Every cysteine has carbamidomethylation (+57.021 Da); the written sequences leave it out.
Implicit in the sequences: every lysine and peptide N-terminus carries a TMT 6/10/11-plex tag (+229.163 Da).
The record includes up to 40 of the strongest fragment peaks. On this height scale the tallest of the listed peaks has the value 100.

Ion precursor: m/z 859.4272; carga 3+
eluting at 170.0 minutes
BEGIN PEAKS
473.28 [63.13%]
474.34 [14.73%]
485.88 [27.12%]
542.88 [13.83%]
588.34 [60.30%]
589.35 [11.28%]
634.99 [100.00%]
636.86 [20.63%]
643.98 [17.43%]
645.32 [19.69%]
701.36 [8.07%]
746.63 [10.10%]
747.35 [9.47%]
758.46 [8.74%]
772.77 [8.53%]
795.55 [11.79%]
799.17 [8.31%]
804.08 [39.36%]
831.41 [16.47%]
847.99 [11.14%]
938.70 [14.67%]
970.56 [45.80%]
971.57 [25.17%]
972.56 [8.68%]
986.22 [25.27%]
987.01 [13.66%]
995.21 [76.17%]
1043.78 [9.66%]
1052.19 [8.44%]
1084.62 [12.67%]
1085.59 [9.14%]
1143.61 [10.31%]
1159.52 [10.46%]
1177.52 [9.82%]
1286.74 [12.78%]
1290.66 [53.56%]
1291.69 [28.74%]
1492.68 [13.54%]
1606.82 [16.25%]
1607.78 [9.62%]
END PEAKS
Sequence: CVGVGESDGSIW(ox)NPDGIDPK
P(correct): 0.90
Mods: oxidation on W12
Formula: C105[13C]8H176N26[15N]2O38S
Bond coverage: 11 of 19
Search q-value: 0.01
Protein: Glutamate dehydrogenase 1, mitochondrial (Glud1, P10860)
Organism: Rattus norvegicus
Assignments: 473.28 (y2) | 474.34 (y2 iso1) | 485.88 (y7^2) | 542.88 (y8^2) | 588.34 (y3) | 636.86 (b11-H2O^2) | 643.98 (y9^2) | 645.32 (b4) | 701.36 (y4) | 758.46 (y5) | 772.77 (y12^2) | 804.08 (b13^2) | 831.41 (b6) | 938.70 (b16^2) | 970.56 (y7) | 971.57 (y7 iso1) | 986.22 (b17-H2O^2) | 995.21 (b17^2) | 1084.62 (y8) | 1085.59 (y8 iso1) | 1159.52 (b10-H2O) | 1177.52 (b10) | 1286.74 (y9) | 1290.66 (b11) | 1291.69 (b11 iso1) | 1492.68 (b12) | 1606.82 (b13) | 1607.78 (b13 iso1)

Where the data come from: The biological source of the sample is Rattus norvegicus. Experimental condition: strain: Han Wistar (RjHan:WI); time: 12 weeks on diet; diet: CDAA and CSAA animals mixed in one TMT plex. The protease here was trypsin. The instrument was Orbitrap Fusion Lumos, and the fragmentation method was CID. Expect fragment mass errors of up to 0.5 m/z.